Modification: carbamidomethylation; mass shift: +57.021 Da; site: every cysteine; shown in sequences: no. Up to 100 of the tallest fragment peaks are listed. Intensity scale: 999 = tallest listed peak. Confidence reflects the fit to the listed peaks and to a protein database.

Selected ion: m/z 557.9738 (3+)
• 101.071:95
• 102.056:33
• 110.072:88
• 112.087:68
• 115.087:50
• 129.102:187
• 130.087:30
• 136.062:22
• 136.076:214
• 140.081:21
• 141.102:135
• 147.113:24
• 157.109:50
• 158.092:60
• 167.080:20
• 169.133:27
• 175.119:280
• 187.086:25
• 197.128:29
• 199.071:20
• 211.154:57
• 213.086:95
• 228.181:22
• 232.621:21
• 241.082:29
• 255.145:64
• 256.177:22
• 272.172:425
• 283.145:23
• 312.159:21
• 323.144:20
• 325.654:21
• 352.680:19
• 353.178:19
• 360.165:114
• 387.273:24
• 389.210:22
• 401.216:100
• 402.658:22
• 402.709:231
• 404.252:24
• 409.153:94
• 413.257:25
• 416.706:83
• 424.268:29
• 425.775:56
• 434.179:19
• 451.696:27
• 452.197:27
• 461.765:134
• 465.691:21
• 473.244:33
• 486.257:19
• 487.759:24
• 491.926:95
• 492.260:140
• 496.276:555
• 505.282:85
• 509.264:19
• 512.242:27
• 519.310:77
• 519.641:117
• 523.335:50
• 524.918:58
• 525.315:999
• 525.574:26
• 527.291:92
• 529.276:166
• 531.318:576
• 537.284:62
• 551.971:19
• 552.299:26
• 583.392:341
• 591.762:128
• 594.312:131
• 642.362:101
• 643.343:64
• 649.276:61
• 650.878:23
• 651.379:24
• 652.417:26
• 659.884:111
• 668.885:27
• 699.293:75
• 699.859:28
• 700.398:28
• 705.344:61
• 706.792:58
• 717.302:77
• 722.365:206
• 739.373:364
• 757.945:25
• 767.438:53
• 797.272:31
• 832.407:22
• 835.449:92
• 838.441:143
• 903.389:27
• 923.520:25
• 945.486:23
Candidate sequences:
#1 RVPAVQRDS(ph)PVIVR: 0.99
Theoretical neutral mass: 1670.8981 Da
Bond coverage: 9 of 13
Taxon: Homo sapiens
Labelled peaks:
precursor-H3PO4+++: 525.32
b9-H3PO4++: 496.28
y5: 583.39
y1: 175.12
b8++: 461.77
y12-H3PO4++: 659.88
Q immonium: 101.07
R-NH3 immonium: 112.09
y1-NH3: 158.09
y7-H3PO4: 767.44
b5: 523.34
y1-H2O: 157.11
b4: 424.27
b12++: 699.86
y6-H3PO4: 652.42
precursor-NH3+++: 552.30
b12-H3PO4++ 13C: 651.38
y3: 387.27
b7++: 404.25
b12-H3PO4++: 650.88
b2: 256.18
a2: 228.18
precursor-H2O+++: 551.97

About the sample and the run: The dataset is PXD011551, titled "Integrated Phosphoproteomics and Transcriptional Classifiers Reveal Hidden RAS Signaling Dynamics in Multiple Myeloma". Sampled organism(s): Homo sapiens. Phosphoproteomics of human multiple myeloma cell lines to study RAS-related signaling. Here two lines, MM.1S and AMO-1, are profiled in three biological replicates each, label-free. Conditions of this sample: health: multiple myeloma; strain: MM.1S; extract: phosphopeptide enrichment (Fe3+-IMAC). Digestion: trypsin. The peptide ions were fragmented by HCD; the mass spectrometer was Q Exactive Plus.